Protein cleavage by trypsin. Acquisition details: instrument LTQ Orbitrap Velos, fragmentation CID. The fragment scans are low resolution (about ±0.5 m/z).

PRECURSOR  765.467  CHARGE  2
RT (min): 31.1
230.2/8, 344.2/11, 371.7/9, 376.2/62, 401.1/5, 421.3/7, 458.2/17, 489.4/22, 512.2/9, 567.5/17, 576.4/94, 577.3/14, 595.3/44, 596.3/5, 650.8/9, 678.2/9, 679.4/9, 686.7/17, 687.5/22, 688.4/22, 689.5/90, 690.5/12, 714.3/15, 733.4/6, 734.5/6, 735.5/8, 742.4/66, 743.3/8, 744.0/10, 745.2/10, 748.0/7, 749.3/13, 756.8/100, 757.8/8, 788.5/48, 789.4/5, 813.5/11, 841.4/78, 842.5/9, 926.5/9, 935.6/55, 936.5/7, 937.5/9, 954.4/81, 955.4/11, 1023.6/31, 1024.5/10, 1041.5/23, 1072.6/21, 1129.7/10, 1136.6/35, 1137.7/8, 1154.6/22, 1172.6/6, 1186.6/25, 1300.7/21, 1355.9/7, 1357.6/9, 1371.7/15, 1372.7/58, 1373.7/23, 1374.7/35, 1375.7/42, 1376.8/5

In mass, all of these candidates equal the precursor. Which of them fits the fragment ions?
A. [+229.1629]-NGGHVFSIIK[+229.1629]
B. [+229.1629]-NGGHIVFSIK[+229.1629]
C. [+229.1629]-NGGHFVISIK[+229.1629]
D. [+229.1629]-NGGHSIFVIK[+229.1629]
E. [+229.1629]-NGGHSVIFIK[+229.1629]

Candidate C.

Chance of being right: 0.99
Peak identities: b1 (344.2) | b5++ (371.7) | y1 (376.2) | b2 (401.1) | b6++ (421.3) | b3 (458.2) | y2 (489.4) | y3 (576.4) | b4 (595.3) | b4 13C (596.3) | y4 (689.5) | y4 13C (690.5) | a5 (714.3) | b5 (742.4) | b5 13C (743.3) | precursor-H2O++ (756.8) | y5 (788.5) | y5 13C (789.4) | a6 (813.5) | b6 (841.4) | b6 13C (842.5) | a7 (926.5) | y6 (935.6) | b7-NH3 (937.5) | b7 (954.4) | b7 13C (955.4) | b8-H2O (1023.6) | b8 (1041.5) | y7 (1072.6) | y8 (1129.7) | b9-H2O (1136.6) | b9 (1154.6) | y9 (1186.6)